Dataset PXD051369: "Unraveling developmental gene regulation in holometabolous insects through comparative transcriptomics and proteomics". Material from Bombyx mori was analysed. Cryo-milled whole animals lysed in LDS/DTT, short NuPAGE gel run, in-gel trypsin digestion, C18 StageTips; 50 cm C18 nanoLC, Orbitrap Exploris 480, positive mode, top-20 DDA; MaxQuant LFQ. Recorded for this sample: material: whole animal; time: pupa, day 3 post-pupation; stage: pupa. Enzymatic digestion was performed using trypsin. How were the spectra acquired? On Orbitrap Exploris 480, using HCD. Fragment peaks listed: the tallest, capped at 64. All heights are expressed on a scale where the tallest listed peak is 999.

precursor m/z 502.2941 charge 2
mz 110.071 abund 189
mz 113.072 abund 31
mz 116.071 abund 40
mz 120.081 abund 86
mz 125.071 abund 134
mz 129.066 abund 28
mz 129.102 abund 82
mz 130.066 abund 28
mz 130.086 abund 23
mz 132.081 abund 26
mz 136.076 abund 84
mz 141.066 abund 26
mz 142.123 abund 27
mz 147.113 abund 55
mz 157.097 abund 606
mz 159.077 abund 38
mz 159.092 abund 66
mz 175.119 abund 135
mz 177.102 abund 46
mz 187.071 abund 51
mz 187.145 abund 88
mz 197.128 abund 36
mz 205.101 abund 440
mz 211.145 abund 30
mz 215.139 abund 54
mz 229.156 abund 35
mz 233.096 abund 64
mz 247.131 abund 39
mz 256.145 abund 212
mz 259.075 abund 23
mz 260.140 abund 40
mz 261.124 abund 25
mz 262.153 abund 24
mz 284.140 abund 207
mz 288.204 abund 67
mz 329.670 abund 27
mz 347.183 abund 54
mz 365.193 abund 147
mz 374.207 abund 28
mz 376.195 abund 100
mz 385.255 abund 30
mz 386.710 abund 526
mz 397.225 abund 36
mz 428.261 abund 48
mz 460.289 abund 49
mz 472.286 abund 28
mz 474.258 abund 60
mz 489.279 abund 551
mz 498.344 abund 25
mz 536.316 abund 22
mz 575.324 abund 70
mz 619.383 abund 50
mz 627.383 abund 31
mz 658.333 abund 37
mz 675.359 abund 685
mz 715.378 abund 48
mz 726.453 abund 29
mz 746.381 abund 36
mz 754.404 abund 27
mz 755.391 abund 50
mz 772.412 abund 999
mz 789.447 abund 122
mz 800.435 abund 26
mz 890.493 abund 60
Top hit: ITLTDAITR
Probability correct: 0.98
Lower-ranked matches: none found
Theoretical neutral mass: 1002.5710 Da; Error: +2.7 ppm; Explained intensity: 15%; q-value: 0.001; Order not shown by the fragments: L3-D5, A6-T8
Ions assigned:
mz 110.071 abund 189 [?]
mz 113.072 abund 31 [?]
mz 116.071 abund 40 [?]
mz 120.081 abund 86 [?]
mz 125.071 abund 134 [?]
mz 129.066 abund 28 [?]
mz 129.102 abund 82 [?]
mz 130.066 abund 28 [?]
mz 130.086 abund 23 [?]
mz 132.081 abund 26 [?]
mz 136.076 abund 84 [?]
mz 141.066 abund 26 [?]
mz 142.123 abund 27 [?]
mz 147.113 abund 55 [?]
mz 157.097 abund 606 [?]
mz 159.077 abund 38 [?]
mz 159.092 abund 66 [?]
mz 175.119 abund 135 [y1]
mz 177.102 abund 46 [?]
mz 187.071 abund 51 [?]
mz 187.145 abund 88 [a2]
mz 197.128 abund 36 [b2-H2O]
mz 205.101 abund 440 [?]
mz 211.145 abund 30 [?]
mz 215.139 abund 54 [b2]
mz 229.156 abund 35 [?]
mz 233.096 abund 64 [?]
mz 247.131 abund 39 [?]
mz 256.145 abund 212 [?]
mz 259.075 abund 23 [?]
mz 260.140 abund 40 [?]
mz 261.124 abund 25 [?]
mz 262.153 abund 24 [?]
mz 284.140 abund 207 [?]
mz 288.204 abund 67 [?]
mz 329.670 abund 27 [?]
mz 347.183 abund 54 [?]
mz 365.193 abund 147 [?]
mz 374.207 abund 28 [?]
mz 376.195 abund 100 [?]
mz 385.255 abund 30 [?]
mz 386.710 abund 526 [y7-NH3 2+]
mz 397.225 abund 36 [?]
mz 428.261 abund 48 [?]
mz 460.289 abund 49 [y4]
mz 472.286 abund 28 [?]
mz 474.258 abund 60 [?]
mz 489.279 abund 551 [?]
mz 498.344 abund 25 [?]
mz 536.316 abund 22 [?]
mz 575.324 abund 70 [?]
mz 619.383 abund 50 [?]
mz 627.383 abund 31 [?]
mz 658.333 abund 37 [?]
mz 675.359 abund 685 [?]
mz 715.378 abund 48 [?]
mz 726.453 abund 29 [?]
mz 746.381 abund 36 [?]
mz 754.404 abund 27 [?]
mz 755.391 abund 50 [?]
mz 772.412 abund 999 [?]
mz 789.447 abund 122 [y7]
mz 800.435 abund 26 [?]
mz 890.493 abund 60 [y8]